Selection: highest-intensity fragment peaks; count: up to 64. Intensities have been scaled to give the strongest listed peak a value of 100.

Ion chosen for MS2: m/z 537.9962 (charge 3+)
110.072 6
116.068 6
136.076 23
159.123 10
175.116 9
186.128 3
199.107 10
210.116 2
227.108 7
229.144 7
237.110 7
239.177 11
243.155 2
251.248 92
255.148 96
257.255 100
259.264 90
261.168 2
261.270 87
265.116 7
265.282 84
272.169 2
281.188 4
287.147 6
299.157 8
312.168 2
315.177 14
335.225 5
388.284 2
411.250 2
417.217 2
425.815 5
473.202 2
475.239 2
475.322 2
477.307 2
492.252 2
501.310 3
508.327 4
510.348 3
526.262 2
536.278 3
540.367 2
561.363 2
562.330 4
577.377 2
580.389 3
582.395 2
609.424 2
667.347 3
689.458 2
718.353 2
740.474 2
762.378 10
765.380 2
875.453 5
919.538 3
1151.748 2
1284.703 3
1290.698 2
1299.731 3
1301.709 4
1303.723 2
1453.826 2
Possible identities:
  [TMTpro]-K[TMTpro]LPEYTPR [0.98]
Mods: a TMTpro tag on the N-terminus and a TMTpro tag on K1
Formula: C62[13C]14H124N14[15N]4O19
Monoisotopic mass: 1610.9641 Da
Backbone bonds with an ion: 5 of 7
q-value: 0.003
Peak identities:
136.08 imm. Y
175.12 y1
272.17 y2
536.28 y4
762.38 y6
875.45 y7

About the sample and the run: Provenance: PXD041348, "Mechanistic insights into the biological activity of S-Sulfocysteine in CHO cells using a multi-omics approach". Sample source (organism): Cricetulus griseus. Conditions of this sample: run type: fraction series; strain: CHO-K1 GS; material: cells; extract: tryptic peptides, high pH reversed-phase fraction; fraction: fraction 3. For digestion, trypsin was used. Analysis was carried out on timsTOF Pro.